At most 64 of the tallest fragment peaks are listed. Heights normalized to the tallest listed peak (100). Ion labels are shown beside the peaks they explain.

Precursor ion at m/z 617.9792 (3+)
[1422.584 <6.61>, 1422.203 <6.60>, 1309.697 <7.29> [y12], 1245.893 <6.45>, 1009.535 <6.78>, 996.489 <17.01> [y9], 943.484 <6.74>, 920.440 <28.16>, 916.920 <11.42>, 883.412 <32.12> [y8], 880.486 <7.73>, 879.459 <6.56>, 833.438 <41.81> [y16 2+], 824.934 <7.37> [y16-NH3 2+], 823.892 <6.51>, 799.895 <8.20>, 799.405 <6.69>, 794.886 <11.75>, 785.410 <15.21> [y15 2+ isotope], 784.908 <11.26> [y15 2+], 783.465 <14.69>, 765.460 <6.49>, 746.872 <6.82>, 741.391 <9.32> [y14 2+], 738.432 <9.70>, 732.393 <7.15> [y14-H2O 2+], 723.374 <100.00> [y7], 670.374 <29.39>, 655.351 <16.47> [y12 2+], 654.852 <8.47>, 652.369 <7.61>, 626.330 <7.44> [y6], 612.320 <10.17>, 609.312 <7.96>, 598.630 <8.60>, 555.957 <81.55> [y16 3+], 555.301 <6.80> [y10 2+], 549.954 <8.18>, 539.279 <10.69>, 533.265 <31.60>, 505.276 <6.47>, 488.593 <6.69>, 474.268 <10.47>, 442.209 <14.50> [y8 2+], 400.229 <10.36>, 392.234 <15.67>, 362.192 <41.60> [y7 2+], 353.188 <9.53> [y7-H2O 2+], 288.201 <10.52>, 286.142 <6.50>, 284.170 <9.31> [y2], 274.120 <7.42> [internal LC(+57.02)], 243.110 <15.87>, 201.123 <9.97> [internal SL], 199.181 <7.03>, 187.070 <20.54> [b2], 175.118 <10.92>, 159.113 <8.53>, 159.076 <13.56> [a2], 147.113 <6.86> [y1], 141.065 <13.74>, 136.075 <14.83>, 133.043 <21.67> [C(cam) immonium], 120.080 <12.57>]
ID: ADPSTASLLLC(+57.02)PGGLDHK
Confidence: confident, 99%
Mods: carbamidomethylation on C11; Molecular formula: C79H130N22O27S; Calculated monoisotopic mass: 1850.9196 Da; Precursor mass error: -2.1 ppm; Backbone bonds with an ion: 11 of 17

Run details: Recorded for this sample: run type: standard. Frag. method: HCD. The sample consists of synthetic peptides.